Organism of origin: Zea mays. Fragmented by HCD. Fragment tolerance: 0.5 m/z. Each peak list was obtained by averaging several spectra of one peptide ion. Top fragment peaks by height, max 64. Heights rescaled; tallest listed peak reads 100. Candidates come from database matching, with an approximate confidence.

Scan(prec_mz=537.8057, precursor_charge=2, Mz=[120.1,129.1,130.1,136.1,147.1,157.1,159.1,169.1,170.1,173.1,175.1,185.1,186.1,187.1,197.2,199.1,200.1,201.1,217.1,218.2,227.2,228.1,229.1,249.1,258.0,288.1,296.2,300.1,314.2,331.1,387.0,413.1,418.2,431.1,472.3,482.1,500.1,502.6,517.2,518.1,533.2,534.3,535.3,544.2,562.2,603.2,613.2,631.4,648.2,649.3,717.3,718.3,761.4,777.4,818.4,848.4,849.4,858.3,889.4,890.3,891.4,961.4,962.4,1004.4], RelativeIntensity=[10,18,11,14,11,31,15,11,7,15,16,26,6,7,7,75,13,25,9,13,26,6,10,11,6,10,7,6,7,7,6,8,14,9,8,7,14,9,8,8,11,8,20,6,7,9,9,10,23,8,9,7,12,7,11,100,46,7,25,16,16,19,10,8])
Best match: ILSIDDSLAK
Certainty: confident, 99%
PTMs: none
Elemental formula: C47H83N11O17
Calculated mass: 1073.5968 Da
Matched intensity: 47%
Explained peaks: y(1)-H2O at 129.1; y(1) at 147.1; a(2) at 199.1; y(2)-NH3 at 201.1; y(2) at 218.2; b(2) at 227.2; b(3)-H2O at 296.2; y(3) at 331.1; y(4) at 418.2; y(9)-H2O^2 at 472.3; y(5) at 533.2; y(6) at 648.2; y(6) isotope at 649.3; y(7) at 761.4; y(8) at 848.4; y(8) isotope at 849.4; y(9) at 961.4; y(9) isotope at 962.4